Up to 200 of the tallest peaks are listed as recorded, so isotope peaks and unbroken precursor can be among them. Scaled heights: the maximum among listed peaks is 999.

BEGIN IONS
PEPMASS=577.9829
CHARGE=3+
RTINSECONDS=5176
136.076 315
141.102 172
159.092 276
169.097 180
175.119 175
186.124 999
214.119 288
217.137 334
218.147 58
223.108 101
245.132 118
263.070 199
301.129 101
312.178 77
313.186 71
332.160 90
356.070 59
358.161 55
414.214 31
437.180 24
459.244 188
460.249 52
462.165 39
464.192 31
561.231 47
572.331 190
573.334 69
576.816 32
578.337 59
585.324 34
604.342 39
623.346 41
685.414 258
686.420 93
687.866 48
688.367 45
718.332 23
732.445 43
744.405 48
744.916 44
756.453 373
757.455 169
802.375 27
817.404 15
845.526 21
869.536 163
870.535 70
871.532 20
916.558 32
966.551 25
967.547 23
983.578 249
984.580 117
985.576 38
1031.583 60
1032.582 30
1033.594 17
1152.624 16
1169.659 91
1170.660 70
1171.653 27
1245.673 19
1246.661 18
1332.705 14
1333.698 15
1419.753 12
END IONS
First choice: NVVSYWNLALIFHR
Reliability: 0.99
Calculated mass: 1730.9257 Da
Precursor error: +0.7 ppm
Bond coverage: 11 of 13
Species: Mus musculus
Order not fixed by the main ion series: N1-V2, S4-Y5
Annotated peaks: imm(Y) at 136.076, imm(W) at 159.092, y1 at 175.119, a2 at 186.124, b2 at 214.119, internal WN at 301.129, y2 at 312.178, b3 at 313.186, internal WNL at 414.214, internal SYW at 437.180, y3 at 459.244, y3+i at 460.249, internal YWN at 464.192, y4 at 572.331, y4+i at 573.334, y5 at 685.414, y5+i at 686.420, y6 at 756.453, y6+i at 757.455, y7 at 869.536, y7+i at 870.535, y7+2i at 871.532, y8-NH3 at 966.551, y8-NH3+i at 967.547, y8 at 983.578, y8+i at 984.580, y8+2i at 985.576, y9-NH3 at 1152.624, y9 at 1169.659, y9+i at 1170.660, y11 at 1419.753

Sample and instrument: This sample is of Mus musculus origin. The sample: material: nuclear extract; extract: GFP-trap immunoprecipitate. Enzyme: trypsin. Spectra were recorded on Q Exactive HF-X using HCD fragmentation.